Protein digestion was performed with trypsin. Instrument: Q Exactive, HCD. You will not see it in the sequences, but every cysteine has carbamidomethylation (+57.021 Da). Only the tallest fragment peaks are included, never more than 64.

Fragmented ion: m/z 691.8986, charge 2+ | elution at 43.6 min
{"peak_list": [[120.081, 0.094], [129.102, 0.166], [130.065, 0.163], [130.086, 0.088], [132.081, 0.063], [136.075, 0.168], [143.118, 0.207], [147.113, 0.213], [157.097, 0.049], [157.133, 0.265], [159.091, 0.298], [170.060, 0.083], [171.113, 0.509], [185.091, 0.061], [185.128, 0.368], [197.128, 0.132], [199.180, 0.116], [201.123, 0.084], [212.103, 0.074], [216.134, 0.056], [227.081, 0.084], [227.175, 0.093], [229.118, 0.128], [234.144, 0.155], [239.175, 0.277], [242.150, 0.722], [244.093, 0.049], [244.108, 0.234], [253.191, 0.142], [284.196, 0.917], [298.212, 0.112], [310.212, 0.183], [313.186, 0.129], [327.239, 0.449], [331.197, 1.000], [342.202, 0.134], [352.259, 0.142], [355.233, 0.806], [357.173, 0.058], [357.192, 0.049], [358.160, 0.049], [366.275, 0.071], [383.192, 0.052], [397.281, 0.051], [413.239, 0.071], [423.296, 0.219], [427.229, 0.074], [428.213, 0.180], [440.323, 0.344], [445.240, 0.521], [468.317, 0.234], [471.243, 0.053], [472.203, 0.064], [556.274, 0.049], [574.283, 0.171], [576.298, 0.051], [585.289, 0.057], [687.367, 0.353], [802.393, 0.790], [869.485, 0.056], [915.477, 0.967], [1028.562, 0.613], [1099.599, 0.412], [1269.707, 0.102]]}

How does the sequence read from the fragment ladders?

Since the precursor at m/z 691.8986 has charge 2+, its neutral mass is 1381.783 Da.

For the y series, read from the C-terminus and start from water plus a proton (19.018):
y1 147.113: +128.095 = K
y2 234.144: +87.031 = S
y3 331.197: +97.053 = P
y4 445.240: +114.043 = N
y5 574.283: +129.043 = E
y6 687.367: +113.084 = L/I
y7 802.393: +115.026 = D
y8 915.477: +113.084 = L/I
y9 1028.562: +113.085 = L/I
y10 1099.599: +71.037 = A
y12 1269.707: +170.108 = a gap that fits A + V, or G + L/I (order open)
From the final y ion to the full peptide (MH+): 113.08 = L/I

b series read N-terminus first; origin at a proton (1.007):
b2 171.113: +170.106 = a gap that fits A + V, or G + L/I (order open)
b3 284.196: +113.083 = L/I
b4 355.233: +71.037 = A
b5 468.317: +113.084 = L/I

Given the precursor mass, the b ion at 171.113 and the y ion at 1269.707 break bonds that are 57.02 apart: G

Sequence matched: LGLALLDLENPSK (theoretical mass 1381.782 Da). Caveat: nothing in these steps tells L from I.

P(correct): 0.99
Ions assigned:
331.197  y3
915.477  y8
284.196  b3
355.233  b4
802.393  y7
242.150  int GLA
1028.562  y9
445.240  y4
171.113  b2
327.239  a4
1099.599  y10
185.128  int LA
687.367  y6
440.323  a5
157.133  int LA-CO
468.317  b5
147.113  y1
143.118  a2
428.213  y4-NH3
574.283  y5
129.102  y1-H2O
234.144  y2
342.202  int LLD
313.186  y3-H2O
229.118  int LD
199.180  int LL-CO
298.212  int LAL
1269.707  y12
227.175  int LL
130.086  y1-NH3
201.123  int LD-CO
427.229  y4-H2O
212.103  int NP
413.239  int ALLD
472.203  int DLEN
185.091  int PS
216.134  y2-H2O
471.243  int LDLE
358.160  int DLE
157.097  int PS-CO
244.093  int EN
556.274  y5-H2O